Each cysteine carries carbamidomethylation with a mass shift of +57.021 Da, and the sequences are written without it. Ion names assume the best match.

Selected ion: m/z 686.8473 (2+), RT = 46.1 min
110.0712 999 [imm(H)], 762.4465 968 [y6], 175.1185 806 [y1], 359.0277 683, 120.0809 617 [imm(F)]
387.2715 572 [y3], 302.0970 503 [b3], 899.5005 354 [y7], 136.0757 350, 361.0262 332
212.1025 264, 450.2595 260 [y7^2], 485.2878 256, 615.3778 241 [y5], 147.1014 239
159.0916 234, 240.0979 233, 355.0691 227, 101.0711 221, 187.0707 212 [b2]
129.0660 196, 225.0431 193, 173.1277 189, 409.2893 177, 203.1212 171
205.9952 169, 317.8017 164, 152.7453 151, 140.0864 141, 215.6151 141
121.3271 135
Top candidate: ADDATHFLDVIR
Est. probability: 0.99
PTMs: none | Formula: C60H93N17O20 | Precursor mass error: +1.3 ppm | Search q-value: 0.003

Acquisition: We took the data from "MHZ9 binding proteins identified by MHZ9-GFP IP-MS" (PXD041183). This sample is of Oryza sativa origin. The sample: material: etiolated seedlings; treatment: ethylene; dose: 10 μL/L; time: 8 h ethylene, 2-day-old seedlings; extract: GFP-Trap immunoprecipitation. Digest: trypsin. Spectra were acquired on Q Exactive.